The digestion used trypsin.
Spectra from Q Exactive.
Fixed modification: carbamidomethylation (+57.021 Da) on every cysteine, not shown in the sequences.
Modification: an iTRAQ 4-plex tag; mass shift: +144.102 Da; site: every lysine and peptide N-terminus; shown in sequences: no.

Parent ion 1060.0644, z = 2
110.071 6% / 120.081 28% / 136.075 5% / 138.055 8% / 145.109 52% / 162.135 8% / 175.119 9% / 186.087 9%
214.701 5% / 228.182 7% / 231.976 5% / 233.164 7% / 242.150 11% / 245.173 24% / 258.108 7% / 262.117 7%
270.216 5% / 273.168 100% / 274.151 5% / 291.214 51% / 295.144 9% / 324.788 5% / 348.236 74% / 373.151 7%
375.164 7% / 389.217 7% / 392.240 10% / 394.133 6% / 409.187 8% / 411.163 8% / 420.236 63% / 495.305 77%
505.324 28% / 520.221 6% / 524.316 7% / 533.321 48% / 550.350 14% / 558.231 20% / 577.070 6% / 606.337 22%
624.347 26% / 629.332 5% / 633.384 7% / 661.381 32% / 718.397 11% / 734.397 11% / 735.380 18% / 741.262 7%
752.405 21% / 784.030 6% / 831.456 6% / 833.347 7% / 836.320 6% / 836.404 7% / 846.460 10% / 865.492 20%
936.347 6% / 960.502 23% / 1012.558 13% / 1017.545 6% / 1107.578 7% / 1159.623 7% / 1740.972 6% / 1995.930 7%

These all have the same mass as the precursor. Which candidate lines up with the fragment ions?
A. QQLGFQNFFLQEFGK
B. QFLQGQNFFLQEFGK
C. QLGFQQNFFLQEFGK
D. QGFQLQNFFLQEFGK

B; QFLQGQNFFLQEFGK.

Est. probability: 0.99
Explained peaks: 120.081 -> immonium F, 145.109 -> cleaved tag, 186.087 -> QG internal, 242.150 -> LQ internal, 245.173 -> a1, 258.108 -> QE internal, 262.117 -> NF internal, 273.168 -> b1, 291.214 -> y1, 295.144 -> FF internal, 348.236 -> y2, 389.217 -> FLQ internal, 392.240 -> a2, 409.187 -> NFF internal, 420.236 -> b2, 495.305 -> y3, 505.324 -> a3, 533.321 -> b3, 606.337 -> y4-H2O, 624.347 -> y4, 633.384 -> a4, 661.381 -> b4, 718.397 -> b5, 734.397 -> y5-H2O, 735.380 -> y5-NH3, 752.405 -> y5, 846.460 -> b6, 865.492 -> y6, 960.502 -> b7, 1012.558 -> y7, 1107.578 -> b8, 1159.623 -> y8